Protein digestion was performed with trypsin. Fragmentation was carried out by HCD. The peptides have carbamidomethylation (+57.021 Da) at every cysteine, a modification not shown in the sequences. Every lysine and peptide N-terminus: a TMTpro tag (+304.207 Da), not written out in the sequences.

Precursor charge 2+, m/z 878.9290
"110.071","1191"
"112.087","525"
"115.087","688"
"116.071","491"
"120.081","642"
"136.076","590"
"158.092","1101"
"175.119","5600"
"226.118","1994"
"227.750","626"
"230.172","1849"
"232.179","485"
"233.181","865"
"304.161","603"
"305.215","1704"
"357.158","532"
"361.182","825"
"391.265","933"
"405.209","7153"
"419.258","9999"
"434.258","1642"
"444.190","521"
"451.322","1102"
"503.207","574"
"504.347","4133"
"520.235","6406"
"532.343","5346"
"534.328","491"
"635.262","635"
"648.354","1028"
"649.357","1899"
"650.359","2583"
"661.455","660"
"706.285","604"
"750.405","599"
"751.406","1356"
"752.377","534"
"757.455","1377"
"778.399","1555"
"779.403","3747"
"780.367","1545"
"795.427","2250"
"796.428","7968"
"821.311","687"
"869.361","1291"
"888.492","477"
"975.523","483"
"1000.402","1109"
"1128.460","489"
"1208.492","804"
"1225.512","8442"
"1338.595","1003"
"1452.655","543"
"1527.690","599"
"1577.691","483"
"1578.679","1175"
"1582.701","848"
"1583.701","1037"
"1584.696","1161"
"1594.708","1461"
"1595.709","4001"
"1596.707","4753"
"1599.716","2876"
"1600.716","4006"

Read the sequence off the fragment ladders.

Precursor record: m/z 878.9290 | charge 2+ | neutral mass 1755.843 Da.

The y series is read from the C-terminus and starts from water plus a proton (19.018):
y1 175.119: +156.101 = R
y2 304.161: +129.042 = E
y3 405.209: +101.048 = T
y4 520.235: +115.026 = D
y5 635.262: +115.027 = D
y7 869.361: +234.099 = a gap that fits A + Y, or F + S, or H + P (order open)
y8 1000.402: +131.041 = M
y9 1128.460: +128.058 = Q
y10 1225.512: +97.052 = P
y11 1338.595: +113.083 = L/I
What remains between the final y ion and the whole peptide (MH+)? 418.26 = N with the terminal +304.21

Reading the b ions from the N-terminus, with a proton (1.007) as the start:
b1 419.258: +418.251 = N with the terminal +304.21
b2 532.343: +113.085 = L/I
b4 757.455: +225.112 = a gap that fits P + Q (order open)
b5 888.492: +131.037 = M
b6 975.523: +87.031 = S

Given the precursor mass, the b ion at 975.523 and the y ion at 635.262 break bonds that are 147.07 apart: F

Matched to NIPQMSFDDTER, 1755.842 Da calc. The ladders do not distinguish L from I.

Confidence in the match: 0.99
What each peak is:
112.09: Imm-R-17
120.08: Imm-F
158.09: y1-17
175.12: y1
226.12: int. PQ
304.16: y2
305.22: cleaved tag
357.16: int. PQM
391.27: a1
405.21: y3
419.26: b1
444.19: int. PQMS
503.21: y4-17
504.35: a2
520.24: y4
532.34: b2
635.26: y5
706.29: int. PQMSFD
757.46: b4
869.36: y7
888.49: b5
975.52: b6
1000.40: y8
1128.46: y9
1208.49: y10-17
1225.51: y10
1338.60: y11